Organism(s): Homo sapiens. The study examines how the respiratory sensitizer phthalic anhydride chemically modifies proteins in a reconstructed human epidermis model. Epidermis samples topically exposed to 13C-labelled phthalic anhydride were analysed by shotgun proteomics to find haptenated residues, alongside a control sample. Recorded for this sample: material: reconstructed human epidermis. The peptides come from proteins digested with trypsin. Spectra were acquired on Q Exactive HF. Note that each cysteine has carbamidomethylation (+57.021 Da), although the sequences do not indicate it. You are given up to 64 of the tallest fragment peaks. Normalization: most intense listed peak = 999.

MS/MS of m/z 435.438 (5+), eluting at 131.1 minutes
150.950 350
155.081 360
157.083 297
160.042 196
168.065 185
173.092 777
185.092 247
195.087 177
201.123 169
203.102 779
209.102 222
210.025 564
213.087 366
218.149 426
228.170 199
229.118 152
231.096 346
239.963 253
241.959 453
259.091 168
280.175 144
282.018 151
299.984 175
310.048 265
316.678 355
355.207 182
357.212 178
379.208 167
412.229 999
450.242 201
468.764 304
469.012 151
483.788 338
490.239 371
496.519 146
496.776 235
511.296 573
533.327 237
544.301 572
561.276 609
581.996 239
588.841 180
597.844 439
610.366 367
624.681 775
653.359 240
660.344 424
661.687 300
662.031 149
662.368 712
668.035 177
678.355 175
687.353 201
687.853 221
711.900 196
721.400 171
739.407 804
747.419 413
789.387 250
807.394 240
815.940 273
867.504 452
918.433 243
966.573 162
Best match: ATEGAIHAVEEVVKEVVGHAK
Match probability: 0.99
PTMs: none
Elemental formula: C95H157N27O31
Share of listed intensity explained: 63%
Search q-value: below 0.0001
Protein match: Protein FAM25A (FAM25A, B3EWG3)
Location: 20-40
Protein's organism: Homo sapiens
Annotation:
m/z 218.15: y2
m/z 355.21: y3
m/z 412.23: y4
m/z 511.30: y5
m/z 610.37: y6
m/z 739.41: y7
m/z 867.50: y8
m/z 966.57: y9
m/z 483.79: y9²⁺
m/z 533.33: y10²⁺
m/z 597.84: y11²⁺
m/z 662.37: y12²⁺
m/z 711.90: y13²⁺
m/z 747.42: y14²⁺
m/z 815.94: y15²⁺
m/z 544.30: y15³⁺
m/z 582.00: y16³⁺
m/z 624.68: y18³⁺
m/z 173.09: b2
m/z 490.24: b10²⁺
m/z 201.12: y2-NH3
m/z 721.40: y7-H2O
m/z 588.84: y11-H2O²⁺
m/z 653.36: y12-H2O²⁺
m/z 155.08: b2-H2O
m/z 195.09: int. GH
m/z 203.10: int. TE-CO
m/z 209.10: int. HA
m/z 213.09: int. TE-H2O
m/z 228.17: int. VK
m/z 229.12: int. VE
m/z 231.10: int. TE
m/z 259.09: int. EE
m/z 357.21: int. VKE
m/z 379.21: int. GAIH